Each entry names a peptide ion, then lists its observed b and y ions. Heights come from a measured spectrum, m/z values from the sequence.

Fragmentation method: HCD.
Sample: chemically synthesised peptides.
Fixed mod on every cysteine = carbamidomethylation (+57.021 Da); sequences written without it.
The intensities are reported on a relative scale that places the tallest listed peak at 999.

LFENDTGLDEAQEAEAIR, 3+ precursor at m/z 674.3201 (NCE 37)
175.12,713 [y(1)]
261.16,282 [b(2)]
288.20,130 [y(2)]
359.24,423 [y(3)]
488.28,414 [y(4)]
559.32,974 [y(5)]
688.36,999 [y(6)]
816.42,530 [y(7)]
880.90,95 [y(16)++]
887.46,255 [y(8)]
1016.50,163 [y(9)]

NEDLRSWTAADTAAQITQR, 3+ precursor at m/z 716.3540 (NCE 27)
175.12,37 [y(1)]
244.09,38 [b(2)]
303.18,31 [y(2)]
323.19,6 [y(5)++]
358.71,8 [y(6)++]
359.12,12 [b(3)]
394.22,6 [y(7)++]
404.23,99 [y(3)]
444.75,6 [y(8)++]
451.21,5 [b(7)++]
472.20,6 [b(4)]
501.74,20 [b(8)++]
517.31,93 [y(4)]
537.25,39 [b(9)++]
572.77,30 [b(10)++]
630.29,34 [b(11)++]
645.37,142 [y(5)]
680.81,67 [b(12)++]
715.34,11 [b(6)]
716.40,999 [y(6)]
716.86,51 [y(13)++]
787.44,90 [y(7)]
815.88,5 [b(15)++]
838.43,6 [y(15)++]
888.49,55 [y(8)]
894.97,6 [y(16)++]
901.42,37 [b(7)]
952.48,23 [y(17)++]
1002.46,35 [b(8)]
1003.52,68 [y(9)]
1073.50,46 [b(9)]
1074.55,40 [y(10)]
1144.54,32 [b(10)]
1246.64,4 [y(12)]
1259.57,21 [b(11)]
1360.61,7 [b(12)]
1431.65,6 [b(13)]
1502.69,6 [b(14)]

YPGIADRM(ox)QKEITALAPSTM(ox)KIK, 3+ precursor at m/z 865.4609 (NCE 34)
147.11,179 [y(1)]
260.20,76 [y(2)]
261.12,261 [b(2)]
268.17,222 [y(4)++]
318.14,361 [b(3)]
388.29,138 [y(3)]
410.73,130 [y(7)++]
431.23,156 [b(4)]
535.33,70 [y(4)]
588.80,174 [b(10)++]
617.29,85 [b(6)]
653.32,444 [b(11)++]
709.86,276 [b(12)++]
760.38,89 [b(13)++]
773.39,136 [b(7)]
795.90,292 [b(14)++]
820.46,999 [y(7)]
852.44,160 [b(15)++]
887.96,152 [b(16)++]
891.50,472 [y(8)]
1004.58,343 [y(9)]
1048.49,107 [b(9)]
1075.62,222 [y(10)]
1176.67,248 [y(11)]

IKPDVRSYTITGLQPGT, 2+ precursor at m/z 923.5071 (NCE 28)
177.09,47 [y(2)]
242.19,121 [b(2)]
274.14,999 [y(3)]
402.20,94 [y(4)]
666.37,222 [b(12)++]
722.91,118 [b(13)++]
786.94,465 [b(14)++]
802.92,54 [y(15)++]
1173.66,126 [b(10)]
1444.82,215 [b(13)]
1572.87,586 [b(14)]
1604.83,180 [y(15)]

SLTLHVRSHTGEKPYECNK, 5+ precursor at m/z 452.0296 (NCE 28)
147.11,161 [y(1)]
201.12,357 [b(2)]
261.16,50 [y(2)]
405.68,290 [y(6)++]
409.19,61 [y(10)+++]
421.19,70 [y(3)]
440.23,83 [b(12)+++]
562.76,137 [y(9)++]
568.94,703 [y(14)+++]
613.28,158 [y(10)++]
614.63,999 [y(15)+++]
652.32,140 [y(16)+++]
686.01,78 [y(17)+++]
713.29,68 [y(5)]
810.35,252 [y(6)]

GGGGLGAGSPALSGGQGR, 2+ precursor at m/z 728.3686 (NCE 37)
115.05,23 [b(2)]
172.07,47 [b(3)]
175.12,140 [y(1)]
229.09,241 [b(4)]
232.14,77 [y(2)]
342.18,40 [b(5)]
417.22,43 [y(4)]
421.73,45 [y(9)++]
474.24,142 [y(5)]
561.27,280 [y(6)]
674.36,120 [y(7)]
745.40,74 [y(8)]
842.45,999 [y(9)]
929.48,265 [y(10)]
986.50,653 [y(11)]
1039.52,52 [b(14)]
1057.54,313 [y(12)]
1096.54,56 [b(15)]
1114.56,527 [y(13)]

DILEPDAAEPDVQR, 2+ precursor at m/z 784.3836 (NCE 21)
175.12,12 [y(1)]
229.12,227 [b(2)]
303.18,21 [y(2)]
342.20,354 [b(3)]
402.25,16 [y(3)]
471.24,467 [b(4)]
517.27,4 [y(4)]
549.26,628 [y(10)++]
568.30,9 [b(5)]
613.79,126 [y(11)++]
614.33,245 [y(5)]
670.33,104 [y(12)++]
683.32,5 [b(6)]
726.87,4 [y(13)++]
743.37,102 [y(6)]
754.36,38 [b(7)]
814.41,88 [y(7)]
825.40,45 [b(8)]
885.44,35 [y(8)]
954.44,69 [b(9)]
1000.47,22 [y(9)]
1097.52,999 [y(10)]
1166.52,1 [b(11)]
1226.56,75 [y(11)]
1265.59,6 [b(12)]
1339.65,17 [y(12)]
1393.65,3 [b(13)]

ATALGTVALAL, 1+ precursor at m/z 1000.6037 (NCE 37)
132.10,62 [y(1)]
173.09,662 [b(2)]
203.14,258 [y(2)]
244.13,872 [b(3)]
357.21,999 [b(4)]
414.23,411 [b(5)]
515.28,493 [b(6)]
614.35,300 [b(7)]
685.39,179 [b(8)]

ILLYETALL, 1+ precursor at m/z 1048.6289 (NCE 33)
227.18,999 [b(2)]
245.19,89 [y(2)]
316.22,9 [y(3)]
340.26,446 [b(3)]
417.27,9 [y(4)]
503.32,68 [b(4)]
632.37,42 [b(5)]
733.41,35 [b(6)]
804.45,80 [b(7)]
917.53,12 [b(8)]

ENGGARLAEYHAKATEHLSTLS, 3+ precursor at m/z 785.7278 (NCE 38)
106.05,21 [y(1)]
110.07,999 [H immonium]
219.13,50 [y(2)]
244.09,34 [b(2)]
585.27,44 [b(6)]
599.78,145 [b(11)++]
635.30,140 [b(12)++]
657.36,34 [y(6)]
698.36,45 [b(7)]
699.35,37 [b(13)++]
734.87,51 [b(14)++]
769.40,89 [b(8)]
785.39,152 [b(15)++]
786.40,73 [y(7)]
849.91,78 [b(16)++]
887.45,43 [y(8)]
898.44,525 [b(9)]
918.44,149 [b(17)++]
974.98,40 [b(18)++]
1061.50,415 [b(10)]
1157.62,45 [y(11)]
1198.56,94 [b(11)]
1269.60,58 [b(12)]

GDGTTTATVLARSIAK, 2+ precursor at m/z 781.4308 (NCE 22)
147.11,114 [y(1)]
218.15,198 [y(2)]
331.12,27 [b(4)]
331.23,23 [y(3)]
418.27,40 [y(4)]
432.17,24 [b(5)]
533.22,32 [b(6)]
565.85,55 [y(11)++]
574.37,63 [y(5)]
604.26,24 [b(7)]
616.37,115 [y(12)++]
645.40,120 [y(6)]
666.90,30 [y(13)++]
695.41,999 [y(14)++]
705.30,20 [b(8)]
708.38,44 [b(15)++]
752.92,72 [y(15)++]
758.49,194 [y(7)]
804.37,43 [b(9)]
857.56,107 [y(8)]
958.60,219 [y(9)]
1029.64,133 [y(10)]
1130.69,125 [y(11)]
1144.60,29 [b(12)]
1344.71,138 [b(14)]
1415.75,80 [b(15)]